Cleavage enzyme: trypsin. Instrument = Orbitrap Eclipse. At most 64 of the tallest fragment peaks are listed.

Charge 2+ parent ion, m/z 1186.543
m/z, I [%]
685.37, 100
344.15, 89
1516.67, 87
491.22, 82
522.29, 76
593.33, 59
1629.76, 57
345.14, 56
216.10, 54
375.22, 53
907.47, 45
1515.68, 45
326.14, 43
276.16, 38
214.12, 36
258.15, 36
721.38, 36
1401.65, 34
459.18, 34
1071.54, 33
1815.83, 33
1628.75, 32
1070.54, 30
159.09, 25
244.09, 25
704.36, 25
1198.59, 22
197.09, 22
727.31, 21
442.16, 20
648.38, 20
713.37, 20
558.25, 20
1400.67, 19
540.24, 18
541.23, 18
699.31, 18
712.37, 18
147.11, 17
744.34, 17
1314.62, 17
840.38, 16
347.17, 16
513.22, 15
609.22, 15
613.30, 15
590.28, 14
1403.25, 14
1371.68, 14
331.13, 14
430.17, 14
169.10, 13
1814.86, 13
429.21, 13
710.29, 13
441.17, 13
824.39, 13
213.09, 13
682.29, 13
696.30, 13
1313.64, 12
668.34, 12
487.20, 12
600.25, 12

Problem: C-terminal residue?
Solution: Lysine (K).

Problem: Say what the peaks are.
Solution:
y4 522.29
y5 593.33
y13 isotope 1629.76
internal NT 216.10
y3 375.22
y7 907.47
y12 1515.68
y2 276.16
b2 214.12
y2-H2O 258.15
y6 721.38
internal NTNE 459.18
y8 isotope 1071.54
y13 1628.75
y8 1070.54
Imm-W 159.09
internal NE 244.09
y6-NH3 704.36
y9 1198.59
b2-NH3 197.09
b6-NH3 727.31
b5 558.25
y11 1400.67
b5-H2O 540.24
b5-NH3 541.23
y1 147.11
b6 744.34
b7-NH3 840.38
internal QAF 347.17
internal SDQ 331.13
internal NEW 430.17
y14 1814.86
b4 429.21
y10 1313.64

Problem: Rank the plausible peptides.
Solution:
1) VNTNEWLDSDQYWQAFVEK (very high, 99%)

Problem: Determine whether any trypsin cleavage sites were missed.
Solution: No missed cleavages.

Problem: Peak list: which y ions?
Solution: y1, y2, y3, y4, y5, y6, y7, y8, y9, y10, y11, y12, y13 and y14.

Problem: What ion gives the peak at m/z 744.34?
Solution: The signal at m/z 744.34 corresponds to b6, namely the first 6 residues (VNTNEW), charge 1+.